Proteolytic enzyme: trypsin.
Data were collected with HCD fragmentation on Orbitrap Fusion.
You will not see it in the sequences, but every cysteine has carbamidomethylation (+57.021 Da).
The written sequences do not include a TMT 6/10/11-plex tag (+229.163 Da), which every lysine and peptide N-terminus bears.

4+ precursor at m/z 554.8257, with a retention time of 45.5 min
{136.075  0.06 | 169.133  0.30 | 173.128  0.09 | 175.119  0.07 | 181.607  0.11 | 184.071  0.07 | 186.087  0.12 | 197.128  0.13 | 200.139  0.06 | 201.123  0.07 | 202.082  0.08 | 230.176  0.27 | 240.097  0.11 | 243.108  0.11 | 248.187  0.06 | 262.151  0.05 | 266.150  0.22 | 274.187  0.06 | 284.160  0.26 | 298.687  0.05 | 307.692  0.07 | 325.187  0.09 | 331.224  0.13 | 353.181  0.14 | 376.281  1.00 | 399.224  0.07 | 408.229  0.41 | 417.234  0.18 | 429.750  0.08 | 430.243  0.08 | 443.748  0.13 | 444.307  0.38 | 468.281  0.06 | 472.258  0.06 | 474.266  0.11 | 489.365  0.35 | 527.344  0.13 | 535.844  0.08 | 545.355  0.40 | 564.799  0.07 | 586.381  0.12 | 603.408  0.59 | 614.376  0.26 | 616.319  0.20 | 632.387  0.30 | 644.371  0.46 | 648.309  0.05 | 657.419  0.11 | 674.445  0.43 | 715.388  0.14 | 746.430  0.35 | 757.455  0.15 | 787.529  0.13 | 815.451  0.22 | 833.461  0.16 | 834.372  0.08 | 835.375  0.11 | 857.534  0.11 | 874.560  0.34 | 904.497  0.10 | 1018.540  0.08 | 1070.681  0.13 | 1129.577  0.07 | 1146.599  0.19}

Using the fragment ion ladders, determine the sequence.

The precursor ion (m/z 554.8257, charge 4+) has a neutral mass of 2215.274 Da.

Reading the y ions from the C-terminus, with water plus a proton (19.018) as the start:
y1 376.281: +357.263 = K(+229.16)
y2 489.365: +113.084 = L/I
y3 603.408: +114.043 = N
y4 674.445: +71.037 = A
y5 787.529: +113.084 = L/I
y6 874.560: +87.031 = S
y8 1070.681: +196.121 = possibly P + V
Final y -> MH+: 1145.60 = a stretch that the mass alone does not identify

The b series goes from the N-terminus, and its starting value is a proton (1.007):
b1 331.224: +330.217 = T with the terminal +229.16
b2 444.307: +113.083 = L/I
b3 545.355: +101.048 = T
b4 632.387: +87.032 = S
b5 746.430: +114.043 = N
b6 833.461: +87.031 = S
b7 904.497: +71.036 = A
b? 1018.540: +114.043 = perhaps N, or G + G
b? 1146.599: +128.059 = Q

Together the steps give TLTSNSA{114.043}Q{196.121}SLANLK, with each open stretch written as its mass. Mass does not tell L from I, so L stands for either.

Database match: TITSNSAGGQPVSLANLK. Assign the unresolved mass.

The gap of 114.043 is GG, calculated 114.043.
The gap of 196.121 is PV, calculated 196.121.
Calculated mass 2215.258 Da; observed 2215.274 Da.

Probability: 99%
What each peak is:
- 376.281: y1+
- 603.408: y3+
- 674.445: y4+
- 545.355: b3+
- 444.307: b2+
- 489.365: y2+
- 746.430: b5+
- 874.560: y6+
- 632.387: b4+
- 169.133: internal PV-CO
- 614.376: b4-H2O+
- 284.160: internal PVS
- 815.451: b6-H2O+
- 266.150: internal PVS-H2O
- 1146.599: b10+
- 833.461: b6+
- 787.529: y5+
- 197.128: internal PV
- 331.224: b1+
- 1070.681: y8+
- 527.344: b3-H2O+
- 586.381: y3-NH3+
- 186.087: internal GQ
- 657.419: y4-NH3+
- 857.534: y6-NH3+
- 243.108: internal GGQ
- 904.497: b7+
- 325.187: internal QPV
- 173.128: internal SL-CO
- 535.844: y8++
- 1018.540: b9+
- 202.082: internal SN
- 184.071: internal SN-H2O
- 201.123: internal SL
- 1129.577: b10-NH3+